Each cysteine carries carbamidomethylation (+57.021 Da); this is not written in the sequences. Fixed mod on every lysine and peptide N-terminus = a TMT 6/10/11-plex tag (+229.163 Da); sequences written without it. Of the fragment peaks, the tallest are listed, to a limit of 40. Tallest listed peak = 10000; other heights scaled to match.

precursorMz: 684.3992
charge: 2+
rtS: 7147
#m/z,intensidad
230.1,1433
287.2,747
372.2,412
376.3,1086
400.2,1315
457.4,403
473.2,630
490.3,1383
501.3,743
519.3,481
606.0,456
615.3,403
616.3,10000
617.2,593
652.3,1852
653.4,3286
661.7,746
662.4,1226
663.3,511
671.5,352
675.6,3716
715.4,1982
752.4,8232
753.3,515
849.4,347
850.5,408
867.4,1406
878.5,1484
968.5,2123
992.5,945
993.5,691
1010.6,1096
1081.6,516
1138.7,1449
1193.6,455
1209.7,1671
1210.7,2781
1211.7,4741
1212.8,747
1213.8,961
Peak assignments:
y1	376.3
y2	490.3
y3	653.4
y4	752.4
y5	867.4
y6	968.5
y7	1081.6
b1	287.2
b2	400.2
b3	501.3
b4	616.3
b5	715.4
b6	878.5
b7	992.5
y5-H2O	849.4
a2	372.2
precursor-H2O(2+)	675.6
b4+i	617.2
y4+i	753.3
b7+i	993.5
ID: GLTDVYNK
Reliability: secure, 99%
Alternative assignments: -
Mods: only the fixed ones
Monoisotopic mass: 1366.7862 Da
Explained intensity: 65%
Species: Rattus norvegicus
Neutral mass: 1366.784 Da
Termini: one end was not made by the enzyme

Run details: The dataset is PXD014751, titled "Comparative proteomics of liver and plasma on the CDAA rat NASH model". Origin (species): Rattus norvegicus. Experimental condition: strain: Han Wistar (RjHan:WI); time: 12 weeks on diet; diet: CDAA and CSAA animals mixed in one TMT plex. The peptides result from digestion with trypsin. The fragmentation method was CID, and the measurements were made on Orbitrap Fusion Lumos. Fragments were measured at unit resolution, so match them within 0.5 m/z.